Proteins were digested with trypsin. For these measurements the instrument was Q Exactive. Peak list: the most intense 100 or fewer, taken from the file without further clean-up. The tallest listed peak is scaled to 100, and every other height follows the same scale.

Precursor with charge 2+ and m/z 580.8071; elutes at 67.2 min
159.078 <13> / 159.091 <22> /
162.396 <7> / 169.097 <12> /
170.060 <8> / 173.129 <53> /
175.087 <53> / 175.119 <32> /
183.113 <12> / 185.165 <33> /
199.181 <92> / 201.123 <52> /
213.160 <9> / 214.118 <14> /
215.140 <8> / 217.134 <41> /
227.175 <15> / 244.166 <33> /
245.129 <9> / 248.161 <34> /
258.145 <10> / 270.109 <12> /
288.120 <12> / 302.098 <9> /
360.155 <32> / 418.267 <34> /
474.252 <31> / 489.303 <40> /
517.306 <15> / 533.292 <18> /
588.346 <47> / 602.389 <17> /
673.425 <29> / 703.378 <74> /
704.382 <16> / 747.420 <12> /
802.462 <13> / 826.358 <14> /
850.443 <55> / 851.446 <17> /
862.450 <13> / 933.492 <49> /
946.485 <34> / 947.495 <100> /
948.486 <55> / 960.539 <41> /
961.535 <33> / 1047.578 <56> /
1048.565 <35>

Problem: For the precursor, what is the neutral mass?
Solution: 1159.600 Da, from (m/z − 1.00728) × 2.

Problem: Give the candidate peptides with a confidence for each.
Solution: VNPFDATIQR, 99%

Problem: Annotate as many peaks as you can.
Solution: 175.119 y1, 214.118 b2, 270.109 int(DAT-H2O), 288.120 int(DAT), 360.155 int(PFD), 474.252 y8++, 517.306 y4, 588.346 y5, 703.378 y6, 704.382 y6 isotope, 850.443 y7, 851.446 y7 isotope, 947.495 y8

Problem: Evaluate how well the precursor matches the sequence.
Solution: We calculate m/z 580.8066, so the error is +0.9 ppm.